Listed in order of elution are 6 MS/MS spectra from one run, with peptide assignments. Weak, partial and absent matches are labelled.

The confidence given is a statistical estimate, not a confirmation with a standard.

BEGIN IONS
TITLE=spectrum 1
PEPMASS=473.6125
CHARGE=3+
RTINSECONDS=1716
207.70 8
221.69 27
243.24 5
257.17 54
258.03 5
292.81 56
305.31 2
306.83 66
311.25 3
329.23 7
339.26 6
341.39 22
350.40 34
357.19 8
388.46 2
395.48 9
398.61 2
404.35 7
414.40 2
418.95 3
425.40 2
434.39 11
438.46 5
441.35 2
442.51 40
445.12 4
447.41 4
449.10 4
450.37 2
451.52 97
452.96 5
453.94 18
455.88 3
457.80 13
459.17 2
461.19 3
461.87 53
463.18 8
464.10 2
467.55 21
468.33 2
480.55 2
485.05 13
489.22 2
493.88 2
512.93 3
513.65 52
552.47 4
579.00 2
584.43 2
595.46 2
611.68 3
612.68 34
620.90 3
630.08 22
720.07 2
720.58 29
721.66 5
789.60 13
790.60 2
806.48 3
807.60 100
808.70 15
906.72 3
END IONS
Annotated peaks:
- 451.52: y1 +K(tmtpro)
- 552.47: y2 +T
- 720.58: y4 +E(-h2o)G
- 807.60: y5 +S
- 404.35: y5^2+
- 906.72: y6 +V
- 453.94: y6^2+
- 442.51: b1 +(tmtpro)-H
- 221.69: b1^2+
- 513.65: b2 +A
- 612.68: b3 +V
- 306.83: b3^2+
- 350.40: b4^2+ +S
- 434.39: b6^2+ +E(-h2o)G
- 485.05: b7^2+ +T
- 789.60: y5-H2O
- 395.48: y5-H2O^2+
- 341.39: b4-H2O^2+
- 414.40: a1
- 721.66: y4 13C
- 808.70: y5 13C
Call: (tmtpro)-HAVSE(-h2o)GTK(tmtpro) (0.60) / (tmtpro)-HAVS(-h2o)EGTK(tmtpro) (0.25)
The site of the modification is ambiguous.

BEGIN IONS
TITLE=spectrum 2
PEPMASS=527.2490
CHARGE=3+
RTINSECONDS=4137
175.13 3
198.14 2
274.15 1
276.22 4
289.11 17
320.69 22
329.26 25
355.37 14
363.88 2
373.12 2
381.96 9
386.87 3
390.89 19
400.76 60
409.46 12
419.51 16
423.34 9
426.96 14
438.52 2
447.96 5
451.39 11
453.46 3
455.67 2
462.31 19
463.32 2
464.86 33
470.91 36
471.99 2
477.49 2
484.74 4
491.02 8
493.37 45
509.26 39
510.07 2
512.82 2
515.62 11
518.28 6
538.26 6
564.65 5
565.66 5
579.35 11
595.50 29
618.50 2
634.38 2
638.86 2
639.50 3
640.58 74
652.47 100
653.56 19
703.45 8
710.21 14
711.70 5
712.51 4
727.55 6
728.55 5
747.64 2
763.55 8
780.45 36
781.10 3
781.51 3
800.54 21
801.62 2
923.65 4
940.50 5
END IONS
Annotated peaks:
- 175.13: y1 +R
- 276.22: y2 +T
- 423.34: y3 +F
- 538.26: y4 +D
- 595.50: y5 +G
- 652.47: y6 +G
- 780.45: y7 +Q
- 390.89: y7^2+
- 940.50: y8 +C(cam)
- 470.91: y8^2+
- 509.26: b2 +(tmtpro)-GF
- 640.58: b3 +M
- 800.54: b4 +C(cam)
- 464.86: b5^2+ +Q
- 493.37: b6^2+ +G
- 579.35: b8^2+ +GD
- 703.45: b10^2+ +FT
- 381.96: y7-H2O^2+
- 510.07: b2 13C
- 653.56: y6 13C
- 801.62: b4 13C
Call: (tmtpro)-GFMC(cam)QGGDFTR (0.99)
Modified residues: a TMTpro tag on the N-terminus and carbamidomethylation on C4
Protein: Peptidyl-prolyl cis-trans isomerase A (Ppia, P17742)
Position in protein: 59-69
Order taken from the database: G1-F2

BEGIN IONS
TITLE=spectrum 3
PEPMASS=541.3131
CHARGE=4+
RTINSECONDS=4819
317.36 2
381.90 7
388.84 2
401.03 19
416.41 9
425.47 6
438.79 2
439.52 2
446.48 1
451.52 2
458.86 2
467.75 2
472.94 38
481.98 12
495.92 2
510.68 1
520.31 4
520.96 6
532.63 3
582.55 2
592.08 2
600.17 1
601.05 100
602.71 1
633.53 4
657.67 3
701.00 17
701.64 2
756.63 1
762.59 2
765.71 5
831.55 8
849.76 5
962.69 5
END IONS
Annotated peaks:
- 495.92: y6^2+
- 601.05: y8^2+ +PL
- 401.03: y8^3+
- 701.00: y10^2+ +SL
- 467.75: y10^3+
- 765.71: y11^2+ +E
- 520.31: b2 +(tmtpro)-TN
- 633.53: b3 +L
- 762.59: b4 +E
- 381.90: b4^2+
- 849.76: b5 +S
- 962.69: b6 +L
- 481.98: b6^2+
- 831.55: b5-H2O
- 416.41: b5-H2O^2+
Call: (tmtpro)-TNLESLPLVDTHSK(tmtpro) (0.99)
Modified residues: a TMTpro tag on the N-terminus and a TMTpro tag on K14
Protein: Vimentin (Vim, P20152)
Position in protein: 426-439
Order taken from the database: T1-N2, P7-L8, V9-K14

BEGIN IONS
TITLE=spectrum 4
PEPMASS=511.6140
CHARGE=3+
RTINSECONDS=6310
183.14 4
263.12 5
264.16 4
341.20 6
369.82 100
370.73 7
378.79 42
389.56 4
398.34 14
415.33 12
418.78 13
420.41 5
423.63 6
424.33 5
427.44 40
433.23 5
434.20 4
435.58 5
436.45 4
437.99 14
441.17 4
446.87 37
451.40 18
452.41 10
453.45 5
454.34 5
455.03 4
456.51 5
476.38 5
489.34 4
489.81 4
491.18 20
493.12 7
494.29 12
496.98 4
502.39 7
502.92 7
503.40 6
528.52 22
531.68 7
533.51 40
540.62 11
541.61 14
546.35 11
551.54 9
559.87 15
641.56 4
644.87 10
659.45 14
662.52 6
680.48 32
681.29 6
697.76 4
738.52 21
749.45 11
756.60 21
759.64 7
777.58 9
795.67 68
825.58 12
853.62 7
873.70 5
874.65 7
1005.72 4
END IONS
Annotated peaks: no assignments
Call: no confident match

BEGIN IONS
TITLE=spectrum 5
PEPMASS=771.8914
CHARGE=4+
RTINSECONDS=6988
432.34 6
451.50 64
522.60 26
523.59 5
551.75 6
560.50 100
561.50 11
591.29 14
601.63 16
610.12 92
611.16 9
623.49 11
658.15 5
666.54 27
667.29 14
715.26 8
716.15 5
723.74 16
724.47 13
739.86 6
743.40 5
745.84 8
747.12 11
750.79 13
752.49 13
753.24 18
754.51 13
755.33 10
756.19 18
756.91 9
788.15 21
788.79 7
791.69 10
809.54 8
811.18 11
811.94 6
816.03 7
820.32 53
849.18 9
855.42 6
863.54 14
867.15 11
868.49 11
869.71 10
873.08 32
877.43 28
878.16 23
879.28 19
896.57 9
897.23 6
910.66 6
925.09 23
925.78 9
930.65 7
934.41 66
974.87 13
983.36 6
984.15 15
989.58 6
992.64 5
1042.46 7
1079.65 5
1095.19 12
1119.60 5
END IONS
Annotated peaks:
- 451.50: y1 +K(tmtpro)
- 522.60: y2 +A
- 623.49: y3 +T
- 752.49: y4 +E
- 809.54: y5 +G
- 896.57: y6 +S
- 756.19: y11^2+
- 791.69: y12^2+ +A
- 820.32: y13^2+ +G
- 877.43: y14^2+ +D
- 863.54: b6
- 1119.60: b9 +ANA
- 560.50: b9^2+
- 610.12: b10^2+ +V
- 788.15: b14^2+
- 1095.19: b19^2+
- 992.64: y7-NH3
- 934.41: b7 or y15^2+
- 523.59: y2 13C
Call: (tmtpro)-AEGSDVANAVLDGAD(-h2o)C(cam)IMLSGETAK(tmtpro) (0.45) / (tmtpro)-AEGSDVANAVLD(-h2o)GADC(cam)IMLSGETAK(tmtpro) (0.25) / (tmtpro)-AEGSDVANAVLDGADC(cam)IMLS(-h2o)GETAK(tmtpro) (0.10)
The site of the modification is ambiguous.

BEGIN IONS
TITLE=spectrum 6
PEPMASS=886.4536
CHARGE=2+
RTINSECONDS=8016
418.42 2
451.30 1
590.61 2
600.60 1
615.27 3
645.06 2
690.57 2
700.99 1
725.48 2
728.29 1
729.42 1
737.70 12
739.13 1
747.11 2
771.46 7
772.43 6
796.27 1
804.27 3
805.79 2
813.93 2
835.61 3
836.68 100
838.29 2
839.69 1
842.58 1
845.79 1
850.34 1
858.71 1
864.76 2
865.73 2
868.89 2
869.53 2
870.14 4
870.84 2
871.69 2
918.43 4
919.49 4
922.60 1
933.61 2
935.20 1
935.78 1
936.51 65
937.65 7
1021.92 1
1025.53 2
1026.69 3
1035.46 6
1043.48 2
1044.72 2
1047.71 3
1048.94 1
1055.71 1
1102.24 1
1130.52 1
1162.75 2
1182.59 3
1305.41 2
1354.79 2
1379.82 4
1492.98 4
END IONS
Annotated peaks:
- 725.48: y6
- 936.51: y8 +PN
- 1035.46: y9 +V
- 1182.59: y10 +F
- 1354.79: y12 +TA
- 590.61: b3 +(tmtpro)-ITA
- 737.70: b4 +F
- 836.68: b5 +V
- 1047.71: b7 +PN
- 1162.75: b8 +D
- 1379.82: b10 +GC(cam)
- 1492.98: b11 +L
- 918.43: y8-H2O
- 919.49: y8-NH3
- 937.65: y8 13C
Call: (tmtpro)-ITAFVPNDGC(cam)LNF (0.99)
Modified residues: a TMTpro tag on the N-terminus and carbamidomethylation on C10
Protein: Small ribosomal subunit protein uS12 (Rps23, P62267)
Position in protein: 81-93
Order taken from the database: T2-A3, P6-N7, G9-C10, N12-F13

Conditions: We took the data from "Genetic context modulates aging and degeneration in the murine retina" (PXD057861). The sample was obtained from Mus musculus. The protease used was trypsin. Tandem mass spectra were obtained on Orbitrap Eclipse by means of CID fragmentation. Fragment masses are of low resolution, good to about 0.5 m/z.